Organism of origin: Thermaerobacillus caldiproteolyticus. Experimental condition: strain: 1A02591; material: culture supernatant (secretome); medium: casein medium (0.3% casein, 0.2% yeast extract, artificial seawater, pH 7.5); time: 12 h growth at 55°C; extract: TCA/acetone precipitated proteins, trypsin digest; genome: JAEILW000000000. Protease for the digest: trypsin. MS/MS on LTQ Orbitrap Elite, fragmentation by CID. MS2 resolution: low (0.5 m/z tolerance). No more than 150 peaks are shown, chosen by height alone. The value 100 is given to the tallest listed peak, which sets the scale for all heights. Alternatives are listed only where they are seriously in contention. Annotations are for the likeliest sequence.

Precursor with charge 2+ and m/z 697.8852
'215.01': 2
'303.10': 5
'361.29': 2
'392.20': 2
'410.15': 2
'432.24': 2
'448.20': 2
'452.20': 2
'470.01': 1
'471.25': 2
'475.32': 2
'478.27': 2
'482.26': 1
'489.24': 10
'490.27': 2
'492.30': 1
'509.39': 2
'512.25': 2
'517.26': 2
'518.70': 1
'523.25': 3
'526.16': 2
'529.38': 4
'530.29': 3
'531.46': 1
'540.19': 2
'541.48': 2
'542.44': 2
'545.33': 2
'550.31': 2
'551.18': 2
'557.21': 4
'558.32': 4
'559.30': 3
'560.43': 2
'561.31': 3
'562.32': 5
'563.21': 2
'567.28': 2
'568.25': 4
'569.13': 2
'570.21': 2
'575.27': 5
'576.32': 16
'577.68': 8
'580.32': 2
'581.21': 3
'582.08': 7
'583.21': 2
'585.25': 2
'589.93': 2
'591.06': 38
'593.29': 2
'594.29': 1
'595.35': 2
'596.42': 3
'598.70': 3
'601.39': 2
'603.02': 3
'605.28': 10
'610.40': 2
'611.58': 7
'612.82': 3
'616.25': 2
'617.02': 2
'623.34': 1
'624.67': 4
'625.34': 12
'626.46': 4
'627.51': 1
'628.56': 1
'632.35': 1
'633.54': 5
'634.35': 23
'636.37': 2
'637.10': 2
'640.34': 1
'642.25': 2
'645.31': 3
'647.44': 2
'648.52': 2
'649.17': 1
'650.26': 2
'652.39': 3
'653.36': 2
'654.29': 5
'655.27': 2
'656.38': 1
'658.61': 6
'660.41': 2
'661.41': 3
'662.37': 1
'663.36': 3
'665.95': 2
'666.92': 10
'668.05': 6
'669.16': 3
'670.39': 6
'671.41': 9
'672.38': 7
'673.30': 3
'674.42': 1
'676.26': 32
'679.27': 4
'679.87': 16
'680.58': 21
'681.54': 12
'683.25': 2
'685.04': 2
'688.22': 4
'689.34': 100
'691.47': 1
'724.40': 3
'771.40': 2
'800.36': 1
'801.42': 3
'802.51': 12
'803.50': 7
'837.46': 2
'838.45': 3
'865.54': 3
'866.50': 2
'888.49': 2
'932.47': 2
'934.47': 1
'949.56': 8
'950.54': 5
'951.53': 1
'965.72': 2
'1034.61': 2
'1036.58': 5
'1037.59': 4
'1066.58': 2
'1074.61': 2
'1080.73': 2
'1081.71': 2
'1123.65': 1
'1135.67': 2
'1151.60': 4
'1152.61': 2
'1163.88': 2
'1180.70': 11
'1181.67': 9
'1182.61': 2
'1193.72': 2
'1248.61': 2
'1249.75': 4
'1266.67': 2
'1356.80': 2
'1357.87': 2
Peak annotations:
mz,ion
432.24,y3
471.25,y4-H2O
489.24,y4
490.27,y4 iso1
575.27,b6-H2O
576.32,y5
591.06,y11(2+)
671.41,y6-H2O
801.42,b8-H2O
802.51,y7
803.50,y7 iso1
949.56,y8
950.54,y8 iso1
1036.58,y9
1037.59,y9 iso1
1180.70,y11
1181.67,y11 iso1
1248.61,b12
Assignment: TLGSSFILSGERK (0.99)
PTMs: none
Mass error: -0.5 ppm
Bonds covered: 8 of 12
From protein: NAD kinase (nadK, A0A7W0BZ75)
Residues: 199-211
Measured neutral mass: 1393.756 Da